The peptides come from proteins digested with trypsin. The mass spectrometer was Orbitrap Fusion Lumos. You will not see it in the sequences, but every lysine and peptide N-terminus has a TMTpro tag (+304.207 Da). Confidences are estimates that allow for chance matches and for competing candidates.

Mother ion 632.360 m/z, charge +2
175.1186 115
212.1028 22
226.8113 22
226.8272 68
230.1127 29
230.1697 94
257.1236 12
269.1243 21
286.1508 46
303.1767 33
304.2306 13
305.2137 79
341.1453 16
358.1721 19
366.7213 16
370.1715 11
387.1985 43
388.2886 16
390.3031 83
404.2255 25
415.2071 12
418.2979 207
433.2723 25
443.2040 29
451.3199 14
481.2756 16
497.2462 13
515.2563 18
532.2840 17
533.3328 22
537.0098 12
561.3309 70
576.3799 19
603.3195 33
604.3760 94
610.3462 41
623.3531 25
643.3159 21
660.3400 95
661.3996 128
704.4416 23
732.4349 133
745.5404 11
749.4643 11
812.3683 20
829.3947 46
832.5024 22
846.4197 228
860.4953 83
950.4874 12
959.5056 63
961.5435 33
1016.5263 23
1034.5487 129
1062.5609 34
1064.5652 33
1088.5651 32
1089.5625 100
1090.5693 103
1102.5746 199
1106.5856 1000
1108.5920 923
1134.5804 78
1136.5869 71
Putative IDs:
1) LWGAQTQR	99%
Mods: only the fixed ones
Cleavages seen: 7 of 7
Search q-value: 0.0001
Stretches of unproven order: none
Fragment assignments: 846.4197 y(7), 418.2979 b(1), 732.4349 b(4), 661.3996 b(3), 175.1186 y(1), 660.3400 y(6), 604.3760 b(2), 860.4953 b(5), 390.3031 a(1), 305.2137 cleaved tag, 286.1508 y(2)-17, 829.3947 y(7)-17, 387.1985 y(3)-17, 303.1767 y(2), 961.5435 b(6), 603.3195 y(5), 443.2040 int WGAQ, 623.3531 prec-18(2+), 404.2255 y(3), 704.4416 a(4), 832.5024 a(5), 643.3159 y(6)-17, 576.3799 a(2), 358.1721 int QTQ, 515.2563 y(4)-17, 532.2840 y(4), 257.1236 int GAQ